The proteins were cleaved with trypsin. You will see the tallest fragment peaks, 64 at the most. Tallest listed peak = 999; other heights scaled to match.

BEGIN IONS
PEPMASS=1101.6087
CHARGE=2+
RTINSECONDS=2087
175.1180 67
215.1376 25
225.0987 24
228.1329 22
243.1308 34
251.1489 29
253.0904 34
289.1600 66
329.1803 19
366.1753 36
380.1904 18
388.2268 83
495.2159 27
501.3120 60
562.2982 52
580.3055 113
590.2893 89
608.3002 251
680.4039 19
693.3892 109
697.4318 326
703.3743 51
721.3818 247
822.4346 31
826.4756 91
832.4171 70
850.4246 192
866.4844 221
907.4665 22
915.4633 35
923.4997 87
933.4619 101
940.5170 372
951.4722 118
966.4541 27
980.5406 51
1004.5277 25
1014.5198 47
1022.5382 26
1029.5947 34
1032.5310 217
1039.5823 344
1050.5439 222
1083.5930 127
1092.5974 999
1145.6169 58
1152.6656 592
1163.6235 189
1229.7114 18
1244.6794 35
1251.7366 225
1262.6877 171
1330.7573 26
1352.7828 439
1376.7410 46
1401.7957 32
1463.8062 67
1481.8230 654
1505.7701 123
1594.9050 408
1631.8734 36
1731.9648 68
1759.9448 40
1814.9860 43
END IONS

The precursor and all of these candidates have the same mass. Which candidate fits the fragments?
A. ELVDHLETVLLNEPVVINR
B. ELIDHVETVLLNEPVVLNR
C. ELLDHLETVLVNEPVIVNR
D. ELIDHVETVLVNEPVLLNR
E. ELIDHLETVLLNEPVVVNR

C, i.e. ELLDHLETVLVNEPVIVNR. b and y ions with a match: 11 for A, 15 for B, 27 for C, 8 for D and 20 for E.

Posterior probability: 0.99
Marked peaks: y(1) (175.12) | y(2) (289.16) | y(3) (388.23) | y(4) (501.31) | y(6) (697.43) | y(7) (826.48) | y(8) (940.52) | y(9) (1039.58) | y(10) (1152.67) | y(11) (1251.74) | y(12) (1352.78) | y(13) (1481.82) | y(14) (1594.91) | y(15) (1731.96) | y(15)^2 (866.48) | y(17)^2 (980.54) | b(2) (243.13) | b(5) (608.30) | b(6) (721.38) | b(7) (850.42) | b(8) (951.47) | b(9) (1050.54) | b(10) (1163.62) | b(11) (1262.69) | b(12) (1376.74) | b(13) (1505.77) | b(16) (1814.99) | y(6)-17 (680.40) | y(13)-18 (1463.81) | b(5)-18 (590.29) | b(6)-18 (703.37) | b(7)-18 (832.42) | b(8)-18 (933.46) | b(9)-18 (1032.53) | b(10)-18 (1145.62) | b(11)-18 (1244.68) | a(2) (215.14) | a(5) (580.31) | a(6) (693.39) | a(7) (822.43) | a(9) (1022.54) | p-18^2 (1092.60) | internal-DH-28 (225.10) | internal-HL (251.15) | internal-DH (253.09) | internal-LDH (366.18) | internal-HLE (380.19) | internal-DHLE (495.22)